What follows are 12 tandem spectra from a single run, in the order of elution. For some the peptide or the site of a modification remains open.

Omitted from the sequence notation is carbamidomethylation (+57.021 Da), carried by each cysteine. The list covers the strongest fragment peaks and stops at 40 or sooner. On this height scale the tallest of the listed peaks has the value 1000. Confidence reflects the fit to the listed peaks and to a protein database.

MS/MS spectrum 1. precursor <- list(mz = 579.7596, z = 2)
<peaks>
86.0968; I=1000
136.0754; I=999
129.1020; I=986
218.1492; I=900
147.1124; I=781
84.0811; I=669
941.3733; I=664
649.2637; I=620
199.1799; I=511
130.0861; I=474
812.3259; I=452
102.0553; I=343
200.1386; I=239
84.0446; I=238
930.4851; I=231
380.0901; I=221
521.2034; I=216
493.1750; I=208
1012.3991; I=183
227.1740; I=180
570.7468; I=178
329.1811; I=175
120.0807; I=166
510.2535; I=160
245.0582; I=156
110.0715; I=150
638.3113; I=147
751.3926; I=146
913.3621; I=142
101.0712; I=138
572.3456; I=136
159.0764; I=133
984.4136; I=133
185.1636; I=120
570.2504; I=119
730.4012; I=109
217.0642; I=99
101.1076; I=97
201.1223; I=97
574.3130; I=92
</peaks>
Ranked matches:
#1 M[Oxidation]D[Dehydrated]YIQYEAK (fairly confident, 90%)
Chemical formula: C52H75N11O17S
Precursor mass error: -1.4 ppm
Neutral mass: 1157.505 Da
Ions assigned:
mz,ion
147.1124,y1
218.1492,y2
510.2535,y4
638.3113,y5
751.3926,y6
245.0582,b2
521.2034,b4
649.2637,b5
812.3259,b6
941.3733,b7
1012.3991,b8
129.1020,y1-H2O
130.0861,y1-NH3
200.1386,y2-H2O
201.1223,y2-NH3
329.1811,y3-H2O
217.0642,a2
984.4136,a8
84.0446,imm(E-H2O)
84.0811,imm(K-NH3)
86.0968,imm(L/I)
101.0712,imm(Q)
101.1076,imm(K)
102.0553,imm(E)
136.0754,imm(Y)

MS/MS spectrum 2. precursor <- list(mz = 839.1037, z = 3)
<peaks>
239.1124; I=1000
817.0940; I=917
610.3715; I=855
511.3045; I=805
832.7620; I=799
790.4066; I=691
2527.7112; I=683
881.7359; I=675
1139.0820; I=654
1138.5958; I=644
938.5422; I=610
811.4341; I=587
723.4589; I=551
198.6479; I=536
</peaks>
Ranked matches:
#1 HTAPHVTLM[Oxidation]DEIDVTNLVAHRK via the M+2 peak (tentative, 55%)
Neutral mass: 2514.289 Da (M+2 peak)
Ions assigned:
mz,ion
511.3045,y4
610.3715,y5
723.4589,y6
938.5422,y8
239.1124,b2
817.0940,parent-CH4SO 3+

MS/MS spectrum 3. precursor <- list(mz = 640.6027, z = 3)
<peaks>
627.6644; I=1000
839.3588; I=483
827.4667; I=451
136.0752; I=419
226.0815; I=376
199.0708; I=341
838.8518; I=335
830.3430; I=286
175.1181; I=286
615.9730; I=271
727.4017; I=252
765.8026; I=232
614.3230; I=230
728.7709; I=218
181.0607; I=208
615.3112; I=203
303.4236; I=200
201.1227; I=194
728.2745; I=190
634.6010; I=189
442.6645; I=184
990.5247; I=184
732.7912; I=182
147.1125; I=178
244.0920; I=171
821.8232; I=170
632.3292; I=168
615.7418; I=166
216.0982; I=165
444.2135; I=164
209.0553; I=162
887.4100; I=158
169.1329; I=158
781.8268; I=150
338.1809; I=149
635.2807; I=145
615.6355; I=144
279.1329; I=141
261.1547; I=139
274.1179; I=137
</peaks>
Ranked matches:
#1 ENPVASHEMPLDDWNK plus a potassium ion in place of a proton (+37.956 Da), site not determined (doubtful, 35%)
Neutral mass: 1918.786 Da
Ions assigned:
mz,ion
147.1125,y1
261.1547,y2
887.4100,y7
444.2135,y7 2+
838.8518,y14 2+
244.0920,b2
781.8268,y13-NH3 2+
226.0815,b2-H2O
442.6645,b8-H2O 2+
728.2745,b13-H2O 2+
728.7709,b13-NH3 2+
821.8232,b14-NH3 2+
216.0982,a2
634.6010,parent-H2O 3+
839.3588,y14 2+ isotope

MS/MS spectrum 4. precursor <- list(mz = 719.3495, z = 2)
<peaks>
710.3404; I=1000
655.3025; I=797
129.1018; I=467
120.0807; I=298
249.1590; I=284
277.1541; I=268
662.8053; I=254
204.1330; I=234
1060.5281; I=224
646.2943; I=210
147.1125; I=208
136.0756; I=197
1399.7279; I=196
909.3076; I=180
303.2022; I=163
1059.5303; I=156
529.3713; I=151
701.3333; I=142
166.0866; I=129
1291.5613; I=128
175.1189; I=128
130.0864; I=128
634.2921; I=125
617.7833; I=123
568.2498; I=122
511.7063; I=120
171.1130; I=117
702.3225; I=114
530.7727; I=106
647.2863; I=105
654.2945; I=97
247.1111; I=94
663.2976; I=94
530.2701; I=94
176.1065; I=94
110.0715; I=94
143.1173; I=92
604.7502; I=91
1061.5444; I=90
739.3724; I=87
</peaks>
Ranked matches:
#1 IGAEVNDGDLLVGK with a calcium ion in place of two protons (+37.947 Da) (unlocalised) (fairly confident, 90%)
Neutral mass: 1436.684 Da
Ions assigned:
mz,ion
147.1125,y1
204.1330,y2
303.2022,y3
529.3713,y5
739.3724,y7
634.2921,y12 2+
662.8053,y13 2+
171.1130,b2
1291.5613,b13
129.1018,y1-H2O
130.0864,y1-NH3
654.2945,y13-NH3 2+
143.1173,a2
710.3404,parent-H2O 2+

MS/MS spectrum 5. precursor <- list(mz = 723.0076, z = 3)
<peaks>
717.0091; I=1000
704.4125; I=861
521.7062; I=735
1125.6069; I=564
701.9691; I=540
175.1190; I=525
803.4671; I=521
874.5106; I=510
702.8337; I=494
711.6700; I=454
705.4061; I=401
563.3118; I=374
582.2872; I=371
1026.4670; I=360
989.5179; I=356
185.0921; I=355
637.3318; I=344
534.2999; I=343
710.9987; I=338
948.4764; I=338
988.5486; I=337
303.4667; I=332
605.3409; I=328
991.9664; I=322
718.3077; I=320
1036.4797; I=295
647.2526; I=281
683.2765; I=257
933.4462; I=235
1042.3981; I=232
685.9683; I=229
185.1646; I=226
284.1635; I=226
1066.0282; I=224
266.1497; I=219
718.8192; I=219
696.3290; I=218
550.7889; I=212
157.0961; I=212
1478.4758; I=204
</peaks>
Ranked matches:
#1 PSVESFELDHNAVVAPYVR + a calcium ion in place of two protons (+37.947 Da) (site open) (fairly confident, 90%)
Neutral mass: 2166.001 Da
Ions assigned:
mz,ion
175.1190,y1
534.2999,y4
605.3409,y5
704.4125,y6
803.4671,y7
874.5106,y8
988.5486,y9
1125.6069,y10
563.3118,y10 2+
696.3290,y12 2+
991.9664,y17 2+
185.0921,b2
284.1635,b3
1042.3981,b9
647.2526,b11 2+
933.4462,y16-H2O 2+
1026.4670,y18-H2O 2+
266.1497,b3-H2O
157.0961,a2
717.0091,parent-H2O 3+

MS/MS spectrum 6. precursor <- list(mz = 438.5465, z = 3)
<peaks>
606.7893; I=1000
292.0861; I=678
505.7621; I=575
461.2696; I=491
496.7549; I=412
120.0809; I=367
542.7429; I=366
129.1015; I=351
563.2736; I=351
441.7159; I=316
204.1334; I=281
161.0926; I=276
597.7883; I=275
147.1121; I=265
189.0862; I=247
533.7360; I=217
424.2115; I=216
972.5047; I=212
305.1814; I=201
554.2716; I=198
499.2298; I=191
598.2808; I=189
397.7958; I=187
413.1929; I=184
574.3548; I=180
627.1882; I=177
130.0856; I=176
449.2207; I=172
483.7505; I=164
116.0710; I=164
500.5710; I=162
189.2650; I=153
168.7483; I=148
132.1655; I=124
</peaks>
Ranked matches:
#1 TSDLGDLIGVTGK with a calcium ion in place of two protons (+37.947 Da); the site is not settled (fairly confident, 90%)
Neutral mass: 1312.618 Da
Ions assigned:
mz,ion
147.1121,y1
204.1334,y2
305.1814,y3
461.2696,y5
574.3548,y6
449.2207,y9 2+
505.7621,y10 2+
563.2736,y11 2+
606.7893,y12 2+
189.0862,b2
627.1882,b6
129.1015,y1-H2O
130.0856,y1-NH3
496.7549,y10-H2O 2+
554.2716,y11-H2O 2+
597.7883,y12-H2O 2+
598.2808,y12-NH3 2+
161.0926,a2

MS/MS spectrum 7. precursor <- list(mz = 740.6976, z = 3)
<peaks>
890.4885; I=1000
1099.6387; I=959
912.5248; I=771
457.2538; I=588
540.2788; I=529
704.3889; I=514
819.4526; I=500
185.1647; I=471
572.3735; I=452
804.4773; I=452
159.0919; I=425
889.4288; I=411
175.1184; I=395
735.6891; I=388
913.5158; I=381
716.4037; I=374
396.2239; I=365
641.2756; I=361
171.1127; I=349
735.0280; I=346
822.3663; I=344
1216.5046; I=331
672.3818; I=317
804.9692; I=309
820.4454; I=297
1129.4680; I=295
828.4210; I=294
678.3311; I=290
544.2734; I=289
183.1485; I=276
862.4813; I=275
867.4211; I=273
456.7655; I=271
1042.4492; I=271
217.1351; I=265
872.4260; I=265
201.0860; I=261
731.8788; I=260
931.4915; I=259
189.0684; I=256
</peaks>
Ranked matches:
#1 RIMLGTFALSSGYYDAYYK via the M+1 peak (fairly confident, 90%)
Chemical formula: C104H151N23O29S
Neutral mass: 2219.071 Da (M+1 peak)
Ions assigned:
mz,ion
544.2734,y4
822.3663,y6
1042.4492,y8
1129.4680,y9
1216.5046,y10
672.3818,b6
819.4526,b7
890.4885,b8

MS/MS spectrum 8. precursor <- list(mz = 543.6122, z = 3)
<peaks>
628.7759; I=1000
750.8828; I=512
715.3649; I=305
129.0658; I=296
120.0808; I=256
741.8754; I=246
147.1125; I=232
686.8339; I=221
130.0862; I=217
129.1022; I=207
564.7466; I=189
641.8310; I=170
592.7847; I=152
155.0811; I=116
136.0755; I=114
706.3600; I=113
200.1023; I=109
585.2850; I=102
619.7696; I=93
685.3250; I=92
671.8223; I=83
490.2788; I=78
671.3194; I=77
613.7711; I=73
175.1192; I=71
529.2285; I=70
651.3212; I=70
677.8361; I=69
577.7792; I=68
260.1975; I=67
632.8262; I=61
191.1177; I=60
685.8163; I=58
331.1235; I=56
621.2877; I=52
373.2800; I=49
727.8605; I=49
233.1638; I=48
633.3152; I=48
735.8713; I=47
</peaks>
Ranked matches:
#1 GAAFISVVSSSPDLLK + a calcium ion in place of two protons (+37.947 Da) (site open) (tentative, 40%)
Neutral mass: 1627.815 Da
Ions assigned:
mz,ion
147.1125,y1
260.1975,y2
373.2800,y3
585.2850,y11 2+
641.8310,y12 2+
715.3649,y13 2+
750.8828,y14 2+
129.0658,b2
200.1023,b3
129.1022,y1-H2O
130.0862,y1-NH3
632.8262,y12-H2O 2+
633.3152,y12-NH3 2+
706.3600,y13-H2O 2+
741.8754,y14-H2O 2+
120.0808,imm(F)

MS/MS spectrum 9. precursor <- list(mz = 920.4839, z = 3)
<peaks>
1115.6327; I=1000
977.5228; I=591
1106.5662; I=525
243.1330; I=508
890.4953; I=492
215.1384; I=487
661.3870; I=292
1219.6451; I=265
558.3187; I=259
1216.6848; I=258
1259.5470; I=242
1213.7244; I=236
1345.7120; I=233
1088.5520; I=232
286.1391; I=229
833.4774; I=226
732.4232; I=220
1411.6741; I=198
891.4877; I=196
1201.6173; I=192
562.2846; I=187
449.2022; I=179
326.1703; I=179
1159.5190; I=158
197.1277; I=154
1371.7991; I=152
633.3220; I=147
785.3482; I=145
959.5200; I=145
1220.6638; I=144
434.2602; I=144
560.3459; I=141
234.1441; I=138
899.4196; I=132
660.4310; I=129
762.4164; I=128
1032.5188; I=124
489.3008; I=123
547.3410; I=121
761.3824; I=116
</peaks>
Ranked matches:
#1 EM[Oxidation]IDVNTIIGDPVETPDGSVILTVSK via the M+1 peak (leaning, 65%)
#2 EMIDVNTIIGDP[Oxidation]VETPDGSVILTVSK via the M+1 peak (doubtful, 20%)
Positional isomers that this scan does not fully resolve.
Neutral mass: 2758.430 Da (M+1 peak)
Ions assigned (top candidate):
mz,ion
234.1441,y2
434.2602,y4
547.3410,y5
660.4310,y6
1115.6327,y11
558.3187,y11 2+
1216.6848,y12
1345.7120,y13
762.4164,y15-H2O 2+
326.1703,b3-CH4SO
286.1391,int IGD

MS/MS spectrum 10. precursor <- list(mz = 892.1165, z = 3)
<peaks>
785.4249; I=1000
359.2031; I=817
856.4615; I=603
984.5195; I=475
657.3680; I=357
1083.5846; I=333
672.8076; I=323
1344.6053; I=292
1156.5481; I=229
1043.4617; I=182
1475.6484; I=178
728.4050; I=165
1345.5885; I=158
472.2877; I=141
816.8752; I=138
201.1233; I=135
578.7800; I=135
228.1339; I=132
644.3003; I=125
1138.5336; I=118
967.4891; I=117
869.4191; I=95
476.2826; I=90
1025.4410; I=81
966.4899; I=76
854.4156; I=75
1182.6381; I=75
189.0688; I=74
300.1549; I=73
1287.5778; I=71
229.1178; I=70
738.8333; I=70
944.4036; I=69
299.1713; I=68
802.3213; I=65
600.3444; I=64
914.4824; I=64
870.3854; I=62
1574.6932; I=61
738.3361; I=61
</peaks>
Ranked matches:
#1 AGIN[Deamidated]GSQADEVIM[Oxidation]GMVVQAGAGQIPSR via the M+1 peak (fairly confident, 85%)
Chemical formula: C110H185N33O40S2
Neutral mass: 2673.328 Da (M+1 peak)
Ions assigned:
mz,ion
359.2031,y3
472.2877,y4
600.3444,y5
657.3680,y6
728.4050,y7
785.4249,y8
856.4615,y9
984.5195,y10
1083.5846,y11
944.4036,b10
1043.4617,b11
1156.5481,b12
228.1339,y4-NH3 2+
967.4891,y10-NH3
1025.4410,b11-H2O
1138.5336,b12-H2O
189.0688,int GM
201.1233,int IN[Deamidated]-CO
229.1178,int IN[Deamidated]
299.1713,int VQA

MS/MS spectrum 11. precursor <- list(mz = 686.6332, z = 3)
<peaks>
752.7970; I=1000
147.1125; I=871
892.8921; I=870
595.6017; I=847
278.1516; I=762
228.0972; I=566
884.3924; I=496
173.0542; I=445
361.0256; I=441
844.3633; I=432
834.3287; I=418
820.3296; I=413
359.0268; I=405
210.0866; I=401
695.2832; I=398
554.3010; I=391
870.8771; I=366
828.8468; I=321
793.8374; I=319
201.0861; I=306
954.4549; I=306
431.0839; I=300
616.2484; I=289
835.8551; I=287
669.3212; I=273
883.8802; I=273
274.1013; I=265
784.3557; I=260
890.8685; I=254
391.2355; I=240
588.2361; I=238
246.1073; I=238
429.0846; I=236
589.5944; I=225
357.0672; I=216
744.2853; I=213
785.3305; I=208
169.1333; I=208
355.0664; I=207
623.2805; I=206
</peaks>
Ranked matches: no reliable match
Neutral mass: 2056.878 Da

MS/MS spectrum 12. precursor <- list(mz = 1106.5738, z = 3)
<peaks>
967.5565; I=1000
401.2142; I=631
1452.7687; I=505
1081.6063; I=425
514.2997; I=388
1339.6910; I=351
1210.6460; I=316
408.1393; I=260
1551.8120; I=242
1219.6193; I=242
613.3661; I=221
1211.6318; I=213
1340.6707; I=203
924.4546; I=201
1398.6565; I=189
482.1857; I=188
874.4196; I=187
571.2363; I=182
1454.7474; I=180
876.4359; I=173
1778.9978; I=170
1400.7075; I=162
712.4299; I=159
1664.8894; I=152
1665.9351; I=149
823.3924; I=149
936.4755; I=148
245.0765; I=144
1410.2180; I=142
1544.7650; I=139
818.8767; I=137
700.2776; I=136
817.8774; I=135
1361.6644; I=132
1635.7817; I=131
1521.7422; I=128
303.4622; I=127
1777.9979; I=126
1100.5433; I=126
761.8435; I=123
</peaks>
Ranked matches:
#1 QTDTAAELTADGEHVLLVLEENPSAVVLPER via the M+1 peak (fairly confident, 90%)
Chemical formula: C143H234N38O52
Neutral mass: 3316.700 Da (M+1 peak)
Ions assigned:
mz,ion
401.2142,y3
514.2997,y4
613.3661,y5
712.4299,y6
967.5565,y9
1081.6063,y10
1210.6460,y11
1339.6910,y12
1452.7687,y13
1551.8120,y14
1664.8894,y15
1777.9979,y16
571.2363,b6-NH3
700.2776,b7-NH3
761.8435,b15-NH3 2+
1635.7817,b16-NH3
817.8774,b16-H2O 2+
874.4196,b17-H2O 2+
924.4546,b18-NH3 2+
1100.5433,parent-NH3 3+
1778.9978,y16 isotope

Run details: The specimen is from Bacillus atrophaeus ATCC 9372. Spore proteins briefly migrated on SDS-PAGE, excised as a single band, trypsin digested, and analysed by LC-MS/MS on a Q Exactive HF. The sample: strain: ATCC 9372; material: spores; extract: SDS-PAGE single band, trypsin digest. Cleaved with trypsin. The instrument in this experiment was Q Exactive HF.